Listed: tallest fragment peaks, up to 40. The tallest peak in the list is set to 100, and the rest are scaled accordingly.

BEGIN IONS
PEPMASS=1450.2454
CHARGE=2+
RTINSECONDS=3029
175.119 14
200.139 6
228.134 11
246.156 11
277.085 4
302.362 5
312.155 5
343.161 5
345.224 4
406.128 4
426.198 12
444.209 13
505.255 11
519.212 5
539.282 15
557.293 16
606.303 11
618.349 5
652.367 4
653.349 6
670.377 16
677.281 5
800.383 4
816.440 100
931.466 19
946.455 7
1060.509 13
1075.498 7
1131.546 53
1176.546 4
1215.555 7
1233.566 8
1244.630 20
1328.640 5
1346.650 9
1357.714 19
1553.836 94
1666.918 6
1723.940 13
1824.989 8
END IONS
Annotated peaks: {"175.119": "y1 +R", "246.156": "y2 +A", "345.224": "y3 +V", "505.255": "y4 +C(+57.02)", "606.303": "y5 +T", "816.440": "y7 +PL", "931.466": "y8 +D", "1060.509": "y9 +E", "1131.546": "y10 +A", "1244.630": "y11 +I", "1357.714": "y12 +L", "1553.836": "y14 +PV", "1666.918": "y15 +L", "1723.940": "y16 +G", "1824.989": "y17 +T", "228.134": "b2 +NI", "343.161": "b3 +D", "444.209": "b4 +T", "557.293": "b5 +L", "670.377": "b6 +L", "946.455": "b8 +M(+15.99)E", "1075.498": "b9 +E", "1176.546": "b10 +T", "1233.566": "b11 +G", "1346.650": "b12 +L", "426.198": "b4-H2O", "539.282": "b5-H2O", "652.367": "b6-H2O", "653.349": "b6-NH3", "800.383": "b7-NH3", "1215.555": "b11-H2O", "1328.640": "b12-H2O", "200.139": "a2", "277.085": "int(M(+15.99)E)", "406.128": "int(M(+15.99)EE)", "519.212": "int(LM(+15.99)EE)"}
Call: NIDTLLM(+15.99)EETGLPVLIAEDPLTC(+57.02)VAR
Probability: 0.99
Formula: C125H211N31O43S2
Bond coverage: 21 of 25
Source protein: Cell shape-determining protein MreB (mreB_1, A0A0C9N220)
Protein positions: 300-325
Taxon: Legionella pneumophila

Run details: The sample was sourced from Legionella pneumophila. The proteins underwent trypsin digestion. Data were collected with HCD fragmentation on Q Exactive.